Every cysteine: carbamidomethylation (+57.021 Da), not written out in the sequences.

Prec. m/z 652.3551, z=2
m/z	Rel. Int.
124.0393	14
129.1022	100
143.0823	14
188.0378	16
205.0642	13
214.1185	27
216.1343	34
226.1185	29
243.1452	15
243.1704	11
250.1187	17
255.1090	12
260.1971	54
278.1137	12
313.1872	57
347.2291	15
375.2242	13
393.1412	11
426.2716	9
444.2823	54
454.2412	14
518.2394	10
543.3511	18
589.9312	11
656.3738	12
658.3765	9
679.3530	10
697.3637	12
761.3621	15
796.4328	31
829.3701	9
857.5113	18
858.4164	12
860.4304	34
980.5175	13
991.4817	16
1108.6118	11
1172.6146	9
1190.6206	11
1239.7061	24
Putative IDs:
  GM(ox)NKAKDVPSKL (secure)
Formula: C55H98N16O18S
Monoisotopic mass: 1302.6966 Da
Explained intensity: 51%
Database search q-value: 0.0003
Residues the ladder does not order: G1-M2, N3-K4
Identified fragments: b2 (205.0642); y2-NH3 (243.1704); b3-CH4SO (255.1090); y2 (260.1971); internal PSK (313.1872); y3 (347.2291); y4-H2O (426.2716); y4 (444.2823); b5-CH4SO (454.2412); b5 (518.2394); y5 (543.3511); y6 (658.3765); b7-CH4SO (697.3637); b7 (761.3621); b8-CH4SO (796.4328); y8 (857.5113); b8 (860.4304); b10-CH4SO (980.5175); b11-CH4SO (1108.6118); b11 (1172.6146)

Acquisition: Organism: Caenorhabditis elegans. Conditions of this sample: strain: syp-4::ha(ie29); gfp::cosa-1(meIs8); genotype: HA-tagged SYP-4, GFP-tagged COSA-1; material: meiotic nuclei from germline; time: young adult (48 hours after L1); medium: peptone-enriched nematode growth medium with E. coli OP50; treatment: bait: anti-HA antibody (SYP-4::HA); extract: anti-HA immunoprecipitation, in-gel digestion. Digested with chymotrypsin.